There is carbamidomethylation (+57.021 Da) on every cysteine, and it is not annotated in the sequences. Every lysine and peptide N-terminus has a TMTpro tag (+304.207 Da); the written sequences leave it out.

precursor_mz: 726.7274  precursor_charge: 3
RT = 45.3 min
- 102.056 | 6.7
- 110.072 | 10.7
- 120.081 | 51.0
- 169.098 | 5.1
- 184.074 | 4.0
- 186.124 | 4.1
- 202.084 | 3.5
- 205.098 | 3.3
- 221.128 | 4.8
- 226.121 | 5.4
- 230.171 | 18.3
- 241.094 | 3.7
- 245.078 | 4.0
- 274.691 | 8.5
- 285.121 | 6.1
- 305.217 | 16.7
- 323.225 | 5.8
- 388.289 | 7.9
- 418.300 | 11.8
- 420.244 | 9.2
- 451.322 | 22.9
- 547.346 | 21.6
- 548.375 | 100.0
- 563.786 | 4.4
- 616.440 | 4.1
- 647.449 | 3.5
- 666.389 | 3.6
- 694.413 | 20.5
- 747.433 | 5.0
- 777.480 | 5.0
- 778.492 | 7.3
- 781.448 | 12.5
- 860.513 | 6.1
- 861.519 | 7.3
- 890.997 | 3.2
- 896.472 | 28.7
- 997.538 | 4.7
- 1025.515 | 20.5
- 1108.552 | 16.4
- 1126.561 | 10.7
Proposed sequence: LEFSDETFGSNVPK [99%]
Modified residues: only the fixed ones
Molecular formula: C86[13C]14H154N18[15N]4O31
Calculated mass: 2177.1501 Da
Mass error: +4.7 ppm
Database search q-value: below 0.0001
From protein: Elongation factor G, mitochondrial (Gfm1, Q8K0D5)
Species: Mus musculus
Order taken from the database: F8-N11
Fragment assignments:
- 102.056 | 6.7 immonium E
- 110.072 | 10.7 unknown
- 120.081 | 51.0 immonium F
- 169.098 | 5.1 unknown
- 184.074 | 4.0 internal SN-H2O
- 186.124 | 4.1 unknown
- 202.084 | 3.5 internal SN
- 205.098 | 3.3 internal FG
- 221.128 | 4.8 unknown
- 226.121 | 5.4 unknown
- 230.171 | 18.3 unknown
- 241.094 | 3.7 unknown
- 245.078 | 4.0 internal DE
- 274.691 | 8.5 y2^2
- 285.121 | 6.1 unknown
- 305.217 | 16.7 cleaved tag
- 323.225 | 5.8 unknown
- 388.289 | 7.9 unknown
- 418.300 | 11.8 b1
- 420.244 | 9.2 unknown
- 451.322 | 22.9 y1
- 547.346 | 21.6 b2
- 548.375 | 100.0 y2
- 563.786 | 4.4 unknown
- 616.440 | 4.1 unknown
- 647.449 | 3.5 y3
- 666.389 | 3.6 unknown
- 694.413 | 20.5 b3
- 747.433 | 5.0 unknown
- 777.480 | 5.0 unknown
- 778.492 | 7.3 unknown
- 781.448 | 12.5 b4
- 860.513 | 6.1 unknown
- 861.519 | 7.3 unknown
- 890.997 | 3.2 unknown
- 896.472 | 28.7 b5
- 997.538 | 4.7 unknown
- 1025.515 | 20.5 b6
- 1108.552 | 16.4 b7-H2O
- 1126.561 | 10.7 b7

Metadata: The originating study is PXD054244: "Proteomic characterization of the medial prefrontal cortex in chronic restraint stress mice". Sampled organism(s): Mus musculus. Conditions of this sample: material: medial prefrontal cortex. Protein cleavage by trypsin. Measured on Orbitrap Fusion Lumos.